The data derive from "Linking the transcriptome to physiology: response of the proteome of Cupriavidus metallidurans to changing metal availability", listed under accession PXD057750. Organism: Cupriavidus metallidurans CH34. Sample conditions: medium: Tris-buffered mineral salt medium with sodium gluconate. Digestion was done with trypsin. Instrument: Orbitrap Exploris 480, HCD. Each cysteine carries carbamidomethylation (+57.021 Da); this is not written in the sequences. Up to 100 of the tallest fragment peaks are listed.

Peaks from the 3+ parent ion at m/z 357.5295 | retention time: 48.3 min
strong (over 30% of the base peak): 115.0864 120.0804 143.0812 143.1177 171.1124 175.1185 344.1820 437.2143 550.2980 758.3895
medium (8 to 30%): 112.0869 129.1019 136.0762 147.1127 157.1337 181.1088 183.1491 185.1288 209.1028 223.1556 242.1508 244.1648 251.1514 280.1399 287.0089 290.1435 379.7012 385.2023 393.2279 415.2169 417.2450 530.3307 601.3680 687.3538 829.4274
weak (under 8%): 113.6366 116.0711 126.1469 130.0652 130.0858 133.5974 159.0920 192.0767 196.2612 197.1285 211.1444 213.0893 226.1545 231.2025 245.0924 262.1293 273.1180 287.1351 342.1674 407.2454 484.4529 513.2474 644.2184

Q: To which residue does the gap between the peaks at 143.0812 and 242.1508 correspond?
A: Observed 99.0696, residue mass 99.0684, matched to valine (V).

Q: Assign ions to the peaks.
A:
| m/z | ion |
|---|---|
| 550.2980 | y4 |
| 115.0864 | a2 |
| 344.1820 | y5^2+ |
| 175.1185 | y1 |
| 143.1177 | internal AV-CO |
| 171.1124 | internal AV |
| 143.0812 | b2 |
| 437.2143 | y3 |
| 120.0804 | F immonium |
| 758.3895 | y6 |
| 829.4274 | y7 |
| 687.3538 | y5 |
| 280.1399 | internal AAH |
| 415.2169 | y7^2+ |
| 209.1028 | internal AH |
| 379.7012 | y6^2+ |
| 251.1514 | internal HL |
| 223.1556 | internal HL-CO |
| 290.1435 | y2 |
| 242.1508 | b3 |
| 181.1088 | internal AH-CO |
| 112.0869 | R-NH3 immonium |
| 273.1180 | y2-NH3 |
| 513.2474 | internal HLFD |

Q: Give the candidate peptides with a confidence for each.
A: AAVAAHLFDR, 99%

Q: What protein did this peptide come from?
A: Phosphoribosylformylglycinamidine synthase (purL, Q1LM77), residues 134 to 143.

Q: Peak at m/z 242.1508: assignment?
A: m/z 242.1508 represents b3, namely the first 3 residues (AAV), charge 1+.

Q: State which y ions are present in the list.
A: y1, y2, y3, y4, y5, y6 and y7.

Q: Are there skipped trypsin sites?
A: Missed cleavages: none.